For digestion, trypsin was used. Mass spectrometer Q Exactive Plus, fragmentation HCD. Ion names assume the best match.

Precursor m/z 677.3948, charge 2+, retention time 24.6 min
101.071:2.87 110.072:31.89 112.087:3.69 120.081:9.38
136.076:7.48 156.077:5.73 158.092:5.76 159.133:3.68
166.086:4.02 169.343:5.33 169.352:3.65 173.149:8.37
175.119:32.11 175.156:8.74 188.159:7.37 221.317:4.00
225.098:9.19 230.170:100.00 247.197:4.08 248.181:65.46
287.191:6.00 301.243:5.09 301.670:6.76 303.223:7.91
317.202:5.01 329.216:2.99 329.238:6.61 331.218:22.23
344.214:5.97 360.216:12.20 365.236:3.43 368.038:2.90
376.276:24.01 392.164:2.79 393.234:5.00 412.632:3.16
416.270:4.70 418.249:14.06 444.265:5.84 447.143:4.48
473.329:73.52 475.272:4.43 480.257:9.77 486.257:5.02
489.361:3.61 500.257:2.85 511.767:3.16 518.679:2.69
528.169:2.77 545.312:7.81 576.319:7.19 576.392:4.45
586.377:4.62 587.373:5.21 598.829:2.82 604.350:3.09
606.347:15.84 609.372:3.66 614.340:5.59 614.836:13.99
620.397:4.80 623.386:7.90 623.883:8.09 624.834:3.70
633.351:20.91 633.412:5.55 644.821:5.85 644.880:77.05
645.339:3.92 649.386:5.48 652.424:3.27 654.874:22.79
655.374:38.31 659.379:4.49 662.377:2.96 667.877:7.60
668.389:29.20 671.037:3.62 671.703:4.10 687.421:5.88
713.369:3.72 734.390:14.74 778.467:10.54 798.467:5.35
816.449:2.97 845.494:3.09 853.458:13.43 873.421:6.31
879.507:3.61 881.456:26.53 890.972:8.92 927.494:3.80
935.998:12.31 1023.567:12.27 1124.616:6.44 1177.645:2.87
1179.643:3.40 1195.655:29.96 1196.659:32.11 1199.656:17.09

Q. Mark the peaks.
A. y1 +K[+229.1629] 376.276, y2 +P 473.329, y3 +F 620.397, y5 +TG 778.467, y6 +T 879.507, y8 +SG 1023.567, b1 +[+229.1629]-T 331.218, b2 +S 418.249, b3 +G 475.272, b4 +T 576.319, b6 +TG 734.390, b7 +F 881.456, a1 303.223, a7 853.458, precursor-18^2+ 668.389, Imm-F 120.081, whole tag 230.170

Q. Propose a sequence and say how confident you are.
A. [+229.1629]-TSGTTGFPK[+229.1629]
How sure: 0.99

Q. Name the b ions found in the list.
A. b1, b2, b3, b4, b6 and b7.